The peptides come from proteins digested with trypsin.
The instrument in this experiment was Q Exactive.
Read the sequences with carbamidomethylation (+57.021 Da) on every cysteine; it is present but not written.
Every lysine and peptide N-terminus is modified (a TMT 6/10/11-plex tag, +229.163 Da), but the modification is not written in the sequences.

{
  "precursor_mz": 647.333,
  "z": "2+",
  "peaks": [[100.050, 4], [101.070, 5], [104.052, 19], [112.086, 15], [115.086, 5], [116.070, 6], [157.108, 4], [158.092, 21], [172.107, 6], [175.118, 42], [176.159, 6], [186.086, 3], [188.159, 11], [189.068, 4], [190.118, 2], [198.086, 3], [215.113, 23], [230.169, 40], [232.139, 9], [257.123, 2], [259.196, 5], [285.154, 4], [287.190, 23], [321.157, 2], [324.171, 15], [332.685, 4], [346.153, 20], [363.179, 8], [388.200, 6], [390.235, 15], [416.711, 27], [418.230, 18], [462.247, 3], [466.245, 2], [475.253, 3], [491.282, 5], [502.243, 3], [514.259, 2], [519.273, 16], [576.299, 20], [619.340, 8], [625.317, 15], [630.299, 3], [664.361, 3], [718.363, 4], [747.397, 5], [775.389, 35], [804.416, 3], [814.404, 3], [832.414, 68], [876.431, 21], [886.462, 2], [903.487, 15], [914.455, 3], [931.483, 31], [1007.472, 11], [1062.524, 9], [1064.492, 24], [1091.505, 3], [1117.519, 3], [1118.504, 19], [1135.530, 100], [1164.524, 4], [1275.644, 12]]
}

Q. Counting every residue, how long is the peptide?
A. It has 11 residues.

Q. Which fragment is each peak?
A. 175.118 (y1), 232.139 (y2), 363.179 (y3), 462.247 (y4), 718.363 (y7), 388.200 (y8^2+), 876.431 (y9), 1007.472 (y10), 287.190 (b1), 418.230 (b2), 519.273 (b3), 576.299 (b4), 775.389 (b6), 832.414 (b7), 931.483 (b8), 1062.524 (b9), 157.108 (y1-H2O), 158.092 (y1-NH3), 215.113 (y2-NH3), 346.153 (y3-NH3), 502.243 (y5-NH3), 630.299 (y6-NH3), 814.404 (b7-H2O), 914.455 (b8-NH3), 259.196 (a1), 390.235 (a2), 491.282 (a3), 747.397 (a6), 804.416 (a7), 903.487 (a8), 186.086 (QG internal), 189.068 (MG internal), 257.123 (GAQ internal), 285.154 (QGV internal), 101.070 (imm(Q)), 104.052 (imm(M)), 112.086 (imm(R-NH3)), 230.169 (tag ion)

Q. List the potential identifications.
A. GMTGAQGVMGR
Est. probability: 99%

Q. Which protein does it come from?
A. Uncharacterized protein (NEMVEDRAFT_v1g60560, A7RHL0), residues 137 to 147.

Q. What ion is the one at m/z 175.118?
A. m/z 175.118, ion y1, the last residue (R), charge 1+.

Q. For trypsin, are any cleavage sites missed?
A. Zero missed sites.